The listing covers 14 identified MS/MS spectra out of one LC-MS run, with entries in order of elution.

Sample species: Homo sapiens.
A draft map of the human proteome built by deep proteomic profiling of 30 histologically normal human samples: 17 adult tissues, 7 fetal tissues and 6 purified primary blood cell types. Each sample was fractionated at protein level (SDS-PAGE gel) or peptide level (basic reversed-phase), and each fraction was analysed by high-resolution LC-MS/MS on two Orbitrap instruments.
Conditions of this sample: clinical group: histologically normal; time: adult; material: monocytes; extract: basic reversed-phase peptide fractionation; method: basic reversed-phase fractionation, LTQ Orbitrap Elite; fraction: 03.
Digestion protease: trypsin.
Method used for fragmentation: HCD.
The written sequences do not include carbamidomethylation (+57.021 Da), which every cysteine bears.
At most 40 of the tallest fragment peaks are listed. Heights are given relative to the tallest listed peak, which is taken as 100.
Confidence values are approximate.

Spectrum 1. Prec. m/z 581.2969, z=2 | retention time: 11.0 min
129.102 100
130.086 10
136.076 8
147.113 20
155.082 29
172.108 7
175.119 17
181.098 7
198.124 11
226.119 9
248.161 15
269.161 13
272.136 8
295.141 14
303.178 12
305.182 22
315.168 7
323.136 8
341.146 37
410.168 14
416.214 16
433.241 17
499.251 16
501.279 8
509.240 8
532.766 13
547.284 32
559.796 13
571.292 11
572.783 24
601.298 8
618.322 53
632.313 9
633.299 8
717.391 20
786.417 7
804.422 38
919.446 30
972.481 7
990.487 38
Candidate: [+43.0058]-KADSVANQGTK (99%)
Mods: carbamylation on the N-terminus | Mass error: +0.6 ppm | Protein: Ribosome-binding protein 1 (RRBP1, Q9P2E9) | Precursor neutral mass: 1160.579 Da | Order not shown by the fragments: none
Interpreted peaks: y1 (147.11) | y2 (248.16) | y3 (305.18) | y4 (433.24) | y5 (547.28) | y6 (618.32) | y7 (717.39) | y8 (804.42) | y9 (919.45) | y10 (990.49) | b1 (172.11) | y1-18 (129.10) | y1-17 (130.09) | y4-17 (416.21) | y6-17 (601.30) | y8-18 (786.42) | y10-18 (972.48) | b2-17 (226.12) | b3-17 (341.15) | parent-17^2 (572.78)

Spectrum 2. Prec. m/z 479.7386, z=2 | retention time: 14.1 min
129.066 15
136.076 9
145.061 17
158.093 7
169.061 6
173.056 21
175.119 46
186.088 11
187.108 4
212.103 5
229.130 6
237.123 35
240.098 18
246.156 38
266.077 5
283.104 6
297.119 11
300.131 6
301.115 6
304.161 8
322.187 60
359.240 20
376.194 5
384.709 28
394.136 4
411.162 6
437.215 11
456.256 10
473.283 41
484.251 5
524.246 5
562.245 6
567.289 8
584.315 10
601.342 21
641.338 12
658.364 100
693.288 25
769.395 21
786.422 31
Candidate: [+43.0058]-EQGQNLAR (99%)
Mods: carbamylation on the N-terminus | Mass error: -0.2 ppm | Precursor neutral mass: 957.463 Da | Order not shown by the fragments: none
Interpreted peaks: y1 (175.12) | y2 (246.16) | y3 (359.24) | y4 (473.28) | y5 (601.34) | y6 (658.36) | y7 (786.42) | b1 (173.06) | b2 (301.12) | y1-17 (158.09) | y2-17 (229.13) | y4-17 (456.26) | y5-17 (584.32) | y6-17 (641.34) | y7-17 (769.40) | b2-18 (283.10) | a1 (145.06) | internal QG (186.09) | internal GQN (300.13)

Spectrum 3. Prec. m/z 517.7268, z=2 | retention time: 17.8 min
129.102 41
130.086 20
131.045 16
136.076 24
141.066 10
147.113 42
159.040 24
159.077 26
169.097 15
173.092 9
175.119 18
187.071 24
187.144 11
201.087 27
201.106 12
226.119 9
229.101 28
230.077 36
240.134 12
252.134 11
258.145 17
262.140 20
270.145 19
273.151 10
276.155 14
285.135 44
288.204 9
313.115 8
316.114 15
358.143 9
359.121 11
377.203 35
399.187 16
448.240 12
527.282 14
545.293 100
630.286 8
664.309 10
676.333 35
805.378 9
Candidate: [+43.0058]-DAEMPATEK (99%)
Mods: carbamylation on the N-terminus | Mass error: +0.4 ppm | Protein: Filamin-A (FLNA, P21333) | Precursor neutral mass: 1033.439 Da | Order not shown by the fragments: none
Interpreted peaks: y1 (147.11) | y2 (276.16) | y3 (377.20) | y4 (448.24) | y5 (545.29) | y5^2 (273.15) | y6 (676.33) | y7 (805.38) | b1 (159.04) | b2 (230.08) | b3 (359.12) | y1-18 (129.10) | y1-17 (130.09) | y2-18 (258.15) | y5-18 (527.28) | a1 (131.05) | internal PA (169.10) | internal AT (173.09) | internal AE (201.09) | internal MP-28 (201.11) | internal MP (229.10) | internal PAT-18 (252.13) | internal PAT (270.15) | internal EMP (358.14) | internal PATE (399.19)

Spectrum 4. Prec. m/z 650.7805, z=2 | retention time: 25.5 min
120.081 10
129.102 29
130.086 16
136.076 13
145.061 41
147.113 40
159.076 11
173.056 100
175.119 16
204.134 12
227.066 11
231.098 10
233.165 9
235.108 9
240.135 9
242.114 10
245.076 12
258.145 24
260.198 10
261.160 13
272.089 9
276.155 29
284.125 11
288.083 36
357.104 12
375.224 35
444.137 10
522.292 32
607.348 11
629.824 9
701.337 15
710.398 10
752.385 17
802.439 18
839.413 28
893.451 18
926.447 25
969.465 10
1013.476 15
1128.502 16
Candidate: [+43.0058]-EDSSSTEFVEK (99%)
Mods: carbamylation on the N-terminus | Mass error: -0.2 ppm | Protein: Sorting nexin-2 (SNX2, O60749) | Precursor neutral mass: 1299.546 Da | Order not shown by the fragments: T6-E7
Interpreted peaks: y1 (147.11) | y2 (276.16) | y3 (375.22) | y4 (522.29) | y6 (752.39) | y7 (839.41) | y8 (926.45) | y9 (1013.48) | y10 (1128.50) | b1 (173.06) | b2 (288.08) | y1-18 (129.10) | y1-17 (130.09) | y2-18 (258.15) | b3-18 (357.10) | b4-18 (444.14) | a1 (145.06) | internal TE (231.10) | imm F (120.08)

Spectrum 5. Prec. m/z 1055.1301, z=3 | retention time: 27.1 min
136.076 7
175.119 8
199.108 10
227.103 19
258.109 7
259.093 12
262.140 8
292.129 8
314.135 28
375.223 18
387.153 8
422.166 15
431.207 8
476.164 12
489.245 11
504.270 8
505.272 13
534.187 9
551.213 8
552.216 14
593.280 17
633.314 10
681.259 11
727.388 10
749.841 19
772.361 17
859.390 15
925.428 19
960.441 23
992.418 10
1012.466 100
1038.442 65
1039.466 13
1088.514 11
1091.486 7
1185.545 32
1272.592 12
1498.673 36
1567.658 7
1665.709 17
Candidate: [+43.0058]-SSEEVDGQHPAQEEVPESPQTSGPEAENR (90%)
Mods: carbamylation on the N-terminus | Mass error: +2.4 ppm | Protein: CapZ-interacting protein (RCSD1, Q6JBY9) | Precursor neutral mass: 3162.368 Da | Order not shown by the fragments: S1-E4, V5-V15, P16-E17, G23-E25, A26-N28
Interpreted peaks: y1 (175.12) | y4 (489.25) | y7 (772.36) | y8 (859.39) | y9 (960.44) | y10 (1088.51) | y11 (1185.55) | y11^2 (593.28) | y12 (1272.59) | y14 (1498.67) | y14^2 (749.84) | b4 (476.16) | b15 (1665.71) | b19^2 (1038.44) | internal PE-28 (199.11) | internal PE (227.10) | internal QE (258.11) | internal EE (259.09) | internal PES (314.14) | internal QEE (387.15)

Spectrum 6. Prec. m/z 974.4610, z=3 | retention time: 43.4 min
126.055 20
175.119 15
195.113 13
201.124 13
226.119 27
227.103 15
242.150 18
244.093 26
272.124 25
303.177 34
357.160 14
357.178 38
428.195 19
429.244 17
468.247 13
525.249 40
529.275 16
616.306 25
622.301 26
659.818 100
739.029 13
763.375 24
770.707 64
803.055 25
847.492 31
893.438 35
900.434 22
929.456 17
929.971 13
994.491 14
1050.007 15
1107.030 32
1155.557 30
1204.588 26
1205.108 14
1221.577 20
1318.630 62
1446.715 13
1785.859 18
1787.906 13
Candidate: [+43.0058]-DLQDPPPQMAPEIQPPSHHFSPEQR (99%)
Mods: carbamylation on the N-terminus | Mass error: +1.7 ppm | Protein: Protein unc-13 homolog D (UNC13D, Q70J99) | Precursor neutral mass: 2920.361 Da | Order not shown by the fragments: D1-L2, Q3-P5, P7-Q8, M9-A10, P11-Q14, P16-H18, P22-E23
Interpreted peaks: y1 (175.12) | y2 (303.18) | y4 (529.28) | y5 (616.31) | y6 (763.38) | y7 (900.43) | y10 (1221.58) | y11 (1318.63) | y11^2 (659.82) | y15 (1785.86) | y15^2 (893.44) | y17^2 (994.49) | y19^2 (1107.03) | y20^2 (1155.56) | b2 (272.12) | y18-17^2 (1050.01) | internal PP (195.11) | internal PQ (226.12) | internal PE (227.10) | internal LQ (242.15) | internal QD (244.09) | internal PQM (357.16) | internal LQD (357.18) | internal PQMA (428.20) | internal PEIQ (468.25) | internal PPQMA (525.25) | internal PPPQMA (622.30)

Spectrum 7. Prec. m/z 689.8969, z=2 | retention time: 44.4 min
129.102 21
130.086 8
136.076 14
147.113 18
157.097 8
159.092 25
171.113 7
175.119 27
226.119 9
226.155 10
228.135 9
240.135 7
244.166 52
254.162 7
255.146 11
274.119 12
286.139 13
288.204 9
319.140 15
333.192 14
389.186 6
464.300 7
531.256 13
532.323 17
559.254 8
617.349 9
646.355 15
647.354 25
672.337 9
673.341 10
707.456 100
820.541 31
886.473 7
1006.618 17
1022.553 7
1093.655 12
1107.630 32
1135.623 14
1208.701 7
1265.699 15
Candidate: LGDSWLPRPIPK (99%)
Mods: none | Mass error: +1.7 ppm | Protein: E3 ubiquitin-protein ligase CBL (CBL, P22681) | Precursor neutral mass: 1377.779 Da | Order not shown by the fragments: P7-P9
Interpreted peaks: y1 (147.11) | y2 (244.17) | y6 (707.46) | y7 (820.54) | y8 (1006.62) | y9 (1093.66) | y11 (1265.70) | b2 (171.11) | b3 (286.14) | b5 (559.25) | b6 (672.34) | b9 (1022.55) | b10 (1135.62) | y1-18 (129.10) | y1-17 (130.09) | y2-18 (226.16) | a5 (531.26) | a10 (1107.63) | internal PR (254.16) | internal SW (274.12) | internal LPRP (464.30) | imm W (159.09)

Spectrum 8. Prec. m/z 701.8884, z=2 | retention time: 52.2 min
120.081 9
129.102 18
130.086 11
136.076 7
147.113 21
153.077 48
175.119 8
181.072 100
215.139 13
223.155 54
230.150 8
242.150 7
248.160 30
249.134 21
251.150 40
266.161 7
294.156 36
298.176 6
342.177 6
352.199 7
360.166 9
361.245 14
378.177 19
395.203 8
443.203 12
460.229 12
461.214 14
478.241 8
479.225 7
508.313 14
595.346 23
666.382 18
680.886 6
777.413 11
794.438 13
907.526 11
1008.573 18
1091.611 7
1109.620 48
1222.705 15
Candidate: [+43.0058]-HITTLQASFLTK (99%)
Mods: carbamylation on the N-terminus | Mass error: +0.5 ppm | Protein: Ras-related protein Rab-21 (RAB21, Q9UL25) | Precursor neutral mass: 1401.762 Da | Order not shown by the fragments: none
Interpreted peaks: y1 (147.11) | y2 (248.16) | y3 (361.25) | y4 (508.31) | y5 (595.35) | y6 (666.38) | y7 (794.44) | y8 (907.53) | y9 (1008.57) | y10 (1109.62) | y11 (1222.71) | b1 (181.07) | b2 (294.16) | b3 (395.20) | y1-18 (129.10) | y1-17 (130.09) | y2-18 (230.15) | y7-17 (777.41) | y10-18 (1091.61) | b4-18 (478.24) | a1 (153.08) | a2 (266.16) | internal IT (215.14) | internal LQ (242.15) | imm F (120.08)

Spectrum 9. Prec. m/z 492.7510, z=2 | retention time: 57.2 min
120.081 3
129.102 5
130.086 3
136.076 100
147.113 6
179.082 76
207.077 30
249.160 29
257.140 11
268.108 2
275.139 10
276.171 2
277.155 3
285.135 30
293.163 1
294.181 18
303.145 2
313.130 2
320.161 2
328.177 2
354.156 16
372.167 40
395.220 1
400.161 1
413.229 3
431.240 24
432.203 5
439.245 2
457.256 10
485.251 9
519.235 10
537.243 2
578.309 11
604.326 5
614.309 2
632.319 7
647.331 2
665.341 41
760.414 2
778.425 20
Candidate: [+43.0058]-YLSFHFK (99%)
Mods: carbamylation on the N-terminus | Mass error: +1.0 ppm | Protein: Biliverdin reductase A (BLVRA, P53004) | Precursor neutral mass: 983.487 Da | Order not shown by the fragments: none
Interpreted peaks: y1 (147.11) | y2 (294.18) | y3 (431.24) | y4 (578.31) | y5 (665.34) | y6 (778.43) | b1 (207.08) | b2 (320.16) | y1-18 (129.10) | y1-17 (130.09) | y2-18 (276.17) | y2-17 (277.16) | y3-18 (413.23) | y5-18 (647.33) | y6-18 (760.41) | a1 (179.08) | internal FH-28 (257.14) | internal FH (285.14) | internal SFH-18 (354.16) | internal SFH (372.17) | internal FHF (432.20) | internal LSFH (485.25) | internal SFHF (519.24) | imm F (120.08) | imm Y (136.08)

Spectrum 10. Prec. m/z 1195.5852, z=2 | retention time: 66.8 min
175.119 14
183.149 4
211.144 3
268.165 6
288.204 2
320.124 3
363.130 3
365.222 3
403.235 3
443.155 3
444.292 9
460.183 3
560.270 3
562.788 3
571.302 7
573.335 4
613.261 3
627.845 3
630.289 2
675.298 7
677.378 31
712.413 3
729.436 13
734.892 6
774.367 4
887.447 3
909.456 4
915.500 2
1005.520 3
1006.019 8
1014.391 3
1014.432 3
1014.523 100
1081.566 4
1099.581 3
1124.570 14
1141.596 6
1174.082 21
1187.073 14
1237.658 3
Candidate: [+43.0058]-FGDPLGYEDVIPEADREGVIR (99%)
Mods: carbamylation on the N-terminus | Mass error: +0.4 ppm | Protein: Integrin alpha-M (ITGAM, P11215) | Precursor neutral mass: 2389.156 Da | Order not shown by the fragments: F1-D3, Y7-E8, P12-E13, A14-D15, G18-V19
Interpreted peaks: y1 (175.12) | y2 (288.20) | y4 (444.29) | y5 (573.34) | y6 (729.44) | y8 (915.50) | y10 (1141.60) | y10^2 (571.30) | y11^2 (627.85) | y12^2 (677.38) | y13^2 (734.89) | y16^2 (909.46) | y18^2 (1014.52) | b3 (363.13) | b4 (460.18) | b6 (630.29) | y6-17 (712.41) | y10-17 (1124.57) | y10-17^2 (562.79) | y11-17 (1237.66) | y18-18^2 (1005.52) | y18-17^2 (1006.02) | parent-17^2 (1187.07) | internal PL-28 (183.15) | internal PL (211.14) | internal PLG (268.17) | internal PLGYE (560.27) | internal PLGYED (675.30)

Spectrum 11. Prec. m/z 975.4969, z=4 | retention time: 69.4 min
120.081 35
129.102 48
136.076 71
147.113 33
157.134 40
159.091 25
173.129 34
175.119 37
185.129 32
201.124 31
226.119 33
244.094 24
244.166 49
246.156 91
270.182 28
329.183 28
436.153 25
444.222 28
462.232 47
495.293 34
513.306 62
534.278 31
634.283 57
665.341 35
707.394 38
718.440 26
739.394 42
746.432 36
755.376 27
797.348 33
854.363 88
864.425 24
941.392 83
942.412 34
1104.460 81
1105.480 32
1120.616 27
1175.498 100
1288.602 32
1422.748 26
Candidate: ALTQVLSQANTGGVQSTLLLNNEGSLLAYSGYGDTDAR via the M+1 peak (85%)
Mods: none | Protein: Ragulator complex protein LAMTOR2 (LAMTOR2, Q9Y2Q5) | Precursor neutral mass: 3897.958 Da (M+1 peak) | Order not shown by the fragments: A1-L2, T3-V5, L6-L26, G33-D34, T35-D36
Interpreted peaks: y1 (175.12) | y2 (246.16) | y4 (462.23) | y6 (634.28) | y7 (797.35) | y8 (854.36) | y9 (941.39) | y10 (1104.46) | y11 (1175.50) | y12 (1288.60) | b2 (185.13) | b5 (513.31) | y4-18 (444.22) | b5-18 (495.29) | a2 (157.13) | internal LS-28 (173.13) | internal LS (201.12) | internal NE (244.09) | internal TQV (329.18) | imm Y (136.08)

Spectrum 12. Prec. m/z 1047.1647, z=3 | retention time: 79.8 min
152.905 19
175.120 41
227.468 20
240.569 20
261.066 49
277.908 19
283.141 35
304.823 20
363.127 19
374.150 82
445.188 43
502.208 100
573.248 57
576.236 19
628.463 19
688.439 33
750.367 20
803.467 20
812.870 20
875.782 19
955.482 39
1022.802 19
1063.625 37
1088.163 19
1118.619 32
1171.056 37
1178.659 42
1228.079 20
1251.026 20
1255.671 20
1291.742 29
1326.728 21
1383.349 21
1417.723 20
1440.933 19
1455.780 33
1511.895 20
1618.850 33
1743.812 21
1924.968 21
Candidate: [+43.0058]-GCLAGALLGDCVGSFYEAHDTVDLTSVLR (90%)
Mods: carbamylation on the N-terminus | Mass error: -0.9 ppm | Protein: ADP-ribosylhydrolase ARH3 (ADPRS, Q9NX46) | Precursor neutral mass: 3138.472 Da | Order not shown by the fragments: G1-C2, G9-V12, G13-E17, D20-V22, L24-L28
Interpreted peaks: y1 (175.12) | y6 (688.44) | y7 (803.47) | y10 (1118.62) | y11 (1255.67) | y12 (1326.73) | y17^2 (955.48) | y21^2 (1171.06) | b2 (261.07) | b3 (374.15) | b4 (445.19) | b5 (502.21) | b6 (573.25)

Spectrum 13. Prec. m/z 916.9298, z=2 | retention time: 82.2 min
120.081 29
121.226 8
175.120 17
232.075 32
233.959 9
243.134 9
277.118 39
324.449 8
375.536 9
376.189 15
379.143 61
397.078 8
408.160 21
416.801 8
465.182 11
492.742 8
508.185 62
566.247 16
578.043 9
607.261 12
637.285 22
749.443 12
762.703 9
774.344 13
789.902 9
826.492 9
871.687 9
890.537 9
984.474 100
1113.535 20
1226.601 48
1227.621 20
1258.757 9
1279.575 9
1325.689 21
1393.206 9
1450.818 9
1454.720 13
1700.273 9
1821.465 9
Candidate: [+43.0058]-GMFEVLEPLHAMMER (99%)
Mods: carbamylation on the N-terminus | Mass error: +1.7 ppm | Protein: Serine/threonine-protein kinase mTOR (MTOR, P42345) | Precursor neutral mass: 1831.845 Da | Order not shown by the fragments: G1-M2, P8-L9, M12-E14
Interpreted peaks: y1 (175.12) | y4 (566.25) | y5 (637.29) | y6 (774.34) | y8 (984.47) | y8^2 (492.74) | y9 (1113.54) | y10 (1226.60) | y11 (1325.69) | y12 (1454.72) | b2 (232.08) | b3 (379.14) | b4 (508.19) | b5 (607.26) | internal LE (243.13) | internal FE (277.12) | internal FEV (376.19) | internal MFE (408.16) | imm F (120.08)

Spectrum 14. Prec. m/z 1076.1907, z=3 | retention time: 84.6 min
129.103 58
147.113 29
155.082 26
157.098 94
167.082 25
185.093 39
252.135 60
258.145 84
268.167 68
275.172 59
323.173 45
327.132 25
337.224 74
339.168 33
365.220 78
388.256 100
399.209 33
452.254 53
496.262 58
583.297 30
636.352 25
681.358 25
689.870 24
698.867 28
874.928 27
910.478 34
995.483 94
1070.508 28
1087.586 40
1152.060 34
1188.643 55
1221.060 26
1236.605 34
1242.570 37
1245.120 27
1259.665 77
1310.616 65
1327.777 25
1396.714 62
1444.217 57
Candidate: [+43.0058]-LSPPGIMSVLDDVCATMHATGGGADQTLLQK (90%)
Mods: carbamylation on the N-terminus | Mass error: +1.1 ppm | Protein: Unconventional myosin-If (MYO1F, O00160) | Precursor neutral mass: 3225.550 Da | Order not shown by the fragments: S2-M17, G21-L28
Interpreted peaks: y1 (147.11) | y2 (275.17) | y3 (388.26) | y11 (1087.59) | y12 (1188.64) | y13 (1259.67) | y14 (1396.71) | y14^2 (698.87) | b1 (157.10) | b20^2 (1070.51) | y2-17 (258.15) | y14-18^2 (689.87) | b3-18 (323.17) | a1 (129.10) | internal PG (155.08) | internal SP-18 (167.08) | internal SP (185.09) | internal PPG (252.14) | internal PGI (268.17) | internal SPPG (339.17) | internal PPGI (365.22) | internal PGIM (399.21) | internal PPGIM (496.26) | internal PPGIMS (583.30)